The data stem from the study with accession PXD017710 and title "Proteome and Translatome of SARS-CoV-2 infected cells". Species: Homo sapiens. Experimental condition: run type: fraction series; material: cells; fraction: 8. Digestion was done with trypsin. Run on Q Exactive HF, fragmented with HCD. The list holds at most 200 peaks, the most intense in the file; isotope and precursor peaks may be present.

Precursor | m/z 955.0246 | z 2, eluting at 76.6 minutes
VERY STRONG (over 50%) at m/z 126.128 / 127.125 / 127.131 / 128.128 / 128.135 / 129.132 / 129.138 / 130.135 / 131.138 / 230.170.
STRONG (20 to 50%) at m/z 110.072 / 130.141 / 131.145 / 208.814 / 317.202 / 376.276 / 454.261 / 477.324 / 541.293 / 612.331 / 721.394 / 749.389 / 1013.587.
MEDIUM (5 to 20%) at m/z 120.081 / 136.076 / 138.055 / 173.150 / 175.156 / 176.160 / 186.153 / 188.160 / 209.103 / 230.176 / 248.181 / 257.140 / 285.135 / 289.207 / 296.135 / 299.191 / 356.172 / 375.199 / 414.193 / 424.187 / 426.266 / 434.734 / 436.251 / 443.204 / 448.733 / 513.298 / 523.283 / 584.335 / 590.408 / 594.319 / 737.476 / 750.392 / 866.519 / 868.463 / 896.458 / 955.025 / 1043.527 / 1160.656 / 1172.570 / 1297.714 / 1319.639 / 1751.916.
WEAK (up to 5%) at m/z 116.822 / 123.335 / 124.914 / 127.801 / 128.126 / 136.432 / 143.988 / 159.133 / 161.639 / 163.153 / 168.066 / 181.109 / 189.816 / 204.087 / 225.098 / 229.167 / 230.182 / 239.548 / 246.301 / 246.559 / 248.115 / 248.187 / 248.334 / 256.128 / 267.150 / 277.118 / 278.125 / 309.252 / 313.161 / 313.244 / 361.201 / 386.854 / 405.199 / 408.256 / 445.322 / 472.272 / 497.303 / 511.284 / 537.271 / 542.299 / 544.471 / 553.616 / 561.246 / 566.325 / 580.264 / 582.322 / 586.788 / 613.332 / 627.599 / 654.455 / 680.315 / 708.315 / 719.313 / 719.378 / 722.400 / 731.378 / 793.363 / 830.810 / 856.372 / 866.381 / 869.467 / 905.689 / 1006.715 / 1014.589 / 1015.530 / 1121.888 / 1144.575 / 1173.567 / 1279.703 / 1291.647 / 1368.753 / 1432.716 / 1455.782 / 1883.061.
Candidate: (+229.16)-SHSAHFFEFLTK(+229.16)
Chance of being right: 0.99
Mods: a TMT 6/10/11-plex tag on the N-terminus and a TMT 6/10/11-plex tag on K12
Calculated mass: 1908.0300 Da
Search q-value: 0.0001
Observed mass: 1908.035 Da
Residues the ladder does not order: none
Ion assignments:
* 110.072 = immonium H
* 120.081 = immonium F
* 126.128 = reporter
* 127.125 = reporter
* 127.131 = reporter
* 128.126 = reporter
* 128.128 = reporter
* 128.135 = reporter
* 129.132 = reporter
* 129.138 = reporter
* 130.135 = reporter
* 130.141 = reporter
* 131.138 = reporter
* 131.145 = reporter
* 181.109 = int. AH-CO
* 209.103 = int. AH
* 225.098 = int. HS
* 230.170 = intact tag
* 257.140 = int. HF-CO
* 277.118 = int. FE
* 278.125 = int. HSA-H2O
* 285.135 = int. HF
* 289.207 = a(1)
* 296.135 = int. HSA
* 317.202 = b(1)
* 356.172 = int. AHF
* 376.276 = y(1)
* 424.187 = int. FFE
* 426.266 = a(2)
* 436.251 = b(2)-H2O
* 443.204 = int. SAHF
* 448.733 = b(6)++
* 454.261 = b(2)
* 477.324 = y(2)
* 513.298 = a(3)
* 523.283 = b(3)-H2O
* 537.271 = int. FEFL
* 541.293 = b(3)
* 542.299 = b(3) iso1
* 561.246 = int. HFFE
* 584.335 = a(4)
* 586.788 = b(8)++
* 590.408 = y(3)
* 594.319 = b(4)-H2O
* 612.331 = b(4)
* 613.332 = b(4) iso1
* 721.394 = a(5)
* 722.400 = a(5) iso1
* 731.378 = b(5)-H2O
* 737.476 = y(4)
* 749.389 = b(5)
* 750.392 = b(5) iso1
* 866.519 = y(5)
* 868.463 = a(6)
* 869.467 = a(6) iso1
* 896.458 = b(6)
* 955.025 = p++
* 1013.587 = y(6)
* 1014.589 = y(6) iso1
* 1015.530 = a(7)
* 1043.527 = b(7)
* 1144.575 = a(8)
* 1160.656 = y(7)
* 1172.570 = b(8)
* 1173.567 = b(8) iso1
* 1279.703 = y(8)-H2O
* 1291.647 = a(9)
* 1297.714 = y(8)
* 1319.639 = b(9)
* 1368.753 = y(9)
* 1432.716 = b(10)
* 1455.782 = y(10)